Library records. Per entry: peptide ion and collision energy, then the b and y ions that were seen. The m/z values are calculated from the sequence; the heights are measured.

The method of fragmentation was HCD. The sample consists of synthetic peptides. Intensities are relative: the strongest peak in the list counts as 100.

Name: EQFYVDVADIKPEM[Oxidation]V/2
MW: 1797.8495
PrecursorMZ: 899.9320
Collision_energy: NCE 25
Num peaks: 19
258.108 56 b2
265.122 12 y2
405.177 39 b3
491.217 60 y4
568.240 20 b4
619.312 61 y5
667.309 19 b5
732.396 39 y6
771.381 11 y13++
847.423 45 y7
881.404 15 b7
918.460 84 y8
952.441 8 b8
1017.529 31 y9
1067.468 10 b9
1132.555 100 y10
1231.624 63 y11
1394.687 24 y12
1541.756 19 y13

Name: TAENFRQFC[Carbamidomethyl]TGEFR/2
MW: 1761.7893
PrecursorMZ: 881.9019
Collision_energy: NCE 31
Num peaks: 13
173.092 10 b2
175.119 49 y1
322.187 100 y2
609.299 11 y5
731.338 81 y11++
769.330 21 y6
831.378 8 y13++
916.398 10 y7
994.474 11 b8
1044.457 12 y8
1154.505 10 b9
1441.616 84 b12
1588.685 8 b13

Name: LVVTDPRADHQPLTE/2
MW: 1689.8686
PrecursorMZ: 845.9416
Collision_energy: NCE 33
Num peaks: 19
148.060 13 y1
213.160 88 b2
249.108 65 y2
312.228 17 b3
459.245 100 y4
528.303 8 b5
552.793 15 b10++
582.294 30 y10++
587.304 7 y5
616.823 87 b11++
665.349 20 b12++
721.891 22 b13++
772.415 7 b14++
789.400 6 y14++
967.521 34 b9
1104.580 59 b10
1163.580 94 y10
1232.638 99 b11
1478.723 9 y13